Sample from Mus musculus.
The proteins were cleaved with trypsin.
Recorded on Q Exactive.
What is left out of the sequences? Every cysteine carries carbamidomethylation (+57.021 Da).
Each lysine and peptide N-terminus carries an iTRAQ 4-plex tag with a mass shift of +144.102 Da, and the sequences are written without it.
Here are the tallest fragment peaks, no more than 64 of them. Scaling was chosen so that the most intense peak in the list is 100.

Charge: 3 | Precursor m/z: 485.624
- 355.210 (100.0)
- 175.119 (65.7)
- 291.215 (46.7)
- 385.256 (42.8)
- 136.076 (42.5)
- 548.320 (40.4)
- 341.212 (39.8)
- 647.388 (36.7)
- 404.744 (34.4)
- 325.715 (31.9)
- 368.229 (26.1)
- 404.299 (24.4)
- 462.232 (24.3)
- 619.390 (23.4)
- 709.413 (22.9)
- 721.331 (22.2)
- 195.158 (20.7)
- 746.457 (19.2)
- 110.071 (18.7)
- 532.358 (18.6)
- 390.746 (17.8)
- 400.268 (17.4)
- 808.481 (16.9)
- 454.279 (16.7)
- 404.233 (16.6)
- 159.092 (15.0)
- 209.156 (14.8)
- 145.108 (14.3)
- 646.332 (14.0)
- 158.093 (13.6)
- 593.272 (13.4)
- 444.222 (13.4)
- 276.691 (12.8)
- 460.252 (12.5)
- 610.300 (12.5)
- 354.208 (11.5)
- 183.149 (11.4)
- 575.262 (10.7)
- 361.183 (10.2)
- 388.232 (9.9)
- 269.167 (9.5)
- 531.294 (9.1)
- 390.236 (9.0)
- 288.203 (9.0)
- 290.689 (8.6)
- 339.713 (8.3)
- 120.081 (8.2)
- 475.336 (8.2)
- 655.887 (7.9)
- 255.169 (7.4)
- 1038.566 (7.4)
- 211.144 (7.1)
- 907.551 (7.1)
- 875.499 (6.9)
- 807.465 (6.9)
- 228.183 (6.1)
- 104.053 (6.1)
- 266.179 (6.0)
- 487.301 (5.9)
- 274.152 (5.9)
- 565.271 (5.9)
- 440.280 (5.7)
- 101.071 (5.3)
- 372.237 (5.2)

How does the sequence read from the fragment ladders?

The precursor has m/z 485.624 and charge 3+, which gives a neutral mass of 1453.850 Da.

Take water plus a proton (19.018) as the start and read the y series from the C-terminus:
y1 175.119: +156.101 = R
y2 288.203: +113.084 = L/I
y3 385.256: +97.053 = P
y4 548.320: +163.064 = Y
y5 647.388: +99.068 = V
y6 746.457: +99.069 = V
y7 875.499: +129.042 = E
y8 1038.566: +163.067 = Y
What remains between the final y ion and the whole peptide (MH+)? 416.29 = K(+144.10) with the terminal +144.10

b fragments, read from the N-terminus, starting with one proton (1.007):
b 709.413: +708.406 = an unresolved gap
b 808.481: +99.068 = V
b 907.551: +99.070 = V

The peptide assignment is KYEVVYPIR, for which the calculated mass is 1453.854 Da. These steps cannot tell L from I.

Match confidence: 99%
Peak annotations: Y immonium (136.08), whole tag (145.11), y1-NH3 (158.09), y1 (175.12), PI-CO internal (183.15), b1++ (209.16), PI internal (211.14), y2 (288.20), b2++ (290.69), b3++ (355.21), y3-NH3 (368.23), y3 (385.26), b4++ (404.74), b5++ (454.28), y4-NH3 (531.29), y4 (548.32), y5 (647.39), b3 (709.41), y6 (746.46), b4 (808.48), y7 (875.50), b5 (907.55), y8 (1038.57)